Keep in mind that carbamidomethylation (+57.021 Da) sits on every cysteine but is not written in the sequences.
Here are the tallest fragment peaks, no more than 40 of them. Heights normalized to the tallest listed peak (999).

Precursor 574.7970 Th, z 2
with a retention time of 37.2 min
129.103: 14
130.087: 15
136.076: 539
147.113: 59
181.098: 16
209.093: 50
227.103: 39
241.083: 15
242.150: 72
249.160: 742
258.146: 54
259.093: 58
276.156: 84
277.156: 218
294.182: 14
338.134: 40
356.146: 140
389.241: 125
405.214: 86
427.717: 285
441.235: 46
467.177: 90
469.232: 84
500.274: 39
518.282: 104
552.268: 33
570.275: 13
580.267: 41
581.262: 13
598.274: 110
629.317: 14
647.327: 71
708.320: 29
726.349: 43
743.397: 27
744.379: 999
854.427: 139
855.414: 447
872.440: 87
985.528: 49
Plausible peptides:
1. YLQPEQ[Deamidated]IEK	99%
PTMs: deamidation on Q6 | Elemental formula: C52H81N11O18 | Calculated mass: 1147.5761 Da | Protein's organism: Homo sapiens | Observed mass: 1147.579 Da
Fragment ions:
  129.103 y1-H2O
  130.087 y1-NH3
  136.076 imm Y
  147.113 y1
  209.093 int. PE-H2O
  227.103 int. PE
  241.083 int. EQ[Deamidated]-H2O
  242.150 int. LQ
  249.160 a2
  258.146 y2-H2O
  259.093 int. EQ[Deamidated]
  276.156 y2
  277.156 b2
  338.134 int. PEQ[Deamidated]-H2O
  356.146 int. PEQ[Deamidated]
  389.241 y3
  405.214 b3
  427.717 y7-H2O++
  469.232 int. PEQ[Deamidated]I
  500.274 y4-H2O
  518.282 y4
  598.274 int. PEQ[Deamidated]IE
  629.317 y5-H2O
  647.327 y5
  744.379 y6
  854.427 y7-H2O
  872.440 y7
  985.528 y8

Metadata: Species of origin: Homo sapiens. The peptides come from proteins digested with trypsin. The spectra were recorded with HCD fragmentation.